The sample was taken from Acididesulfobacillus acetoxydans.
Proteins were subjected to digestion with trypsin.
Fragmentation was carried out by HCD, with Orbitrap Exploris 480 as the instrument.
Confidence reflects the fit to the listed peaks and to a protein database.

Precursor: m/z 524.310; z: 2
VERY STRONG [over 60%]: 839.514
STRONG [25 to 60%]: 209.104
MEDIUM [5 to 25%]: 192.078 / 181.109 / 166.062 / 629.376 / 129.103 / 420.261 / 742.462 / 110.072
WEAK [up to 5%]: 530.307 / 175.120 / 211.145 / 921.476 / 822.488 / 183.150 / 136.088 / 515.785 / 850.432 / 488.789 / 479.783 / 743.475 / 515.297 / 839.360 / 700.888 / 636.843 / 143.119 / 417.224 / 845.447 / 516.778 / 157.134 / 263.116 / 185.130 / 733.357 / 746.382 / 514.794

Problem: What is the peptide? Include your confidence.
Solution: AHPLVLNQR
Confidence in the match: very strong
Lower-ranked matches: none

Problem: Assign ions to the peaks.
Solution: 110.072 imm H | 175.120 y1 | 181.109 a2 | 183.150 int. PL-28 | 209.104 b2 | 211.145 int. PL | 417.224 y3 | 420.261 y7(2+) | 488.789 y8(2+) | 530.307 y4 | 629.376 y5 | 742.462 y6 | 822.488 y7-17 | 839.514 y7